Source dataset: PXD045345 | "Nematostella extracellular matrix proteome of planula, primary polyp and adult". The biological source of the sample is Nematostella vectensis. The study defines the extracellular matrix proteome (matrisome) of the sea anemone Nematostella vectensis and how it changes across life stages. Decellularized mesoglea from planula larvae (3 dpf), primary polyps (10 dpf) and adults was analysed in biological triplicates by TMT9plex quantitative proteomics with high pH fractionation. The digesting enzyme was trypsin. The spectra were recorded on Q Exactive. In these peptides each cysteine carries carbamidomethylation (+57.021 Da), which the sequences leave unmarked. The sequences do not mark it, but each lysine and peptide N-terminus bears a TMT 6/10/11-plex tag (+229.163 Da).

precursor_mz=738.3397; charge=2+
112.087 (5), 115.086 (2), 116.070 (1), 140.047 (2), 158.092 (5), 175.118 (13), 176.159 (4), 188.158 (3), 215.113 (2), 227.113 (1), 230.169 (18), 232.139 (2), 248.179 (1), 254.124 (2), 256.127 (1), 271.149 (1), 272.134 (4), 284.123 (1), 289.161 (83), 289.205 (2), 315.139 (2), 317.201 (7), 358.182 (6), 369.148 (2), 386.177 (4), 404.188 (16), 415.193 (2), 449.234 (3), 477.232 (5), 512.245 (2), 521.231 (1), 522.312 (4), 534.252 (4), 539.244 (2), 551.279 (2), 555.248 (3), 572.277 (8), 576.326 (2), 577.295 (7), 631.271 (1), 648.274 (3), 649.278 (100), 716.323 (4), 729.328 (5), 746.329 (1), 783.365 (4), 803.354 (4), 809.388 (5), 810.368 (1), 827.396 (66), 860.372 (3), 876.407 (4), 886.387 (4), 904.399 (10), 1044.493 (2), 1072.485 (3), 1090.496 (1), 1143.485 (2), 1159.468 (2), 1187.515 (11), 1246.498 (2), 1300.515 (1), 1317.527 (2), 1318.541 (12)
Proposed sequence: SCGDPGTPAN(+0.98)GGR 0.99
PTMs: deamidation on N10 | Elemental formula: C55[13C]4H95N18[15N]O23S | Cleavages seen: 11 of 12 | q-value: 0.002 | Precursor neutral mass: 1474.665 Da
Assigned peaks: y(1) at 175.118; y(2) at 232.139; y(3) at 289.161; y(4) at 404.188; y(6) at 572.277; y(9) at 827.396; y(12) at 1159.468; b(1) at 317.201; b(2) at 477.232; b(3) at 534.252; b(4) at 649.278; b(5) at 746.329; b(6) at 803.354; b(7) at 904.399; b(9) at 1072.485; b(10) at 1187.515; y(1)-NH3 at 158.092; y(2)-NH3 at 215.113; y(3)-H2O at 271.149; y(3)-NH3 at 272.134; y(4)-H2O at 386.177; y(6)-NH3 at 555.248; y(9)-H2O at 809.388; y(9)-NH3 at 810.368; b(4)-H2O at 631.271; b(7)-H2O at 886.387; a(1) at 289.205; a(2) at 449.234; a(7) at 876.407; a(9) at 1044.493; precursor-H2O++ at 729.328; PGT internal at 256.127; PAN(+0.98) internal at 284.123; PGTPAN(+0.98) internal at 539.244; imm R-NH3 at 112.087; intact tag at 230.169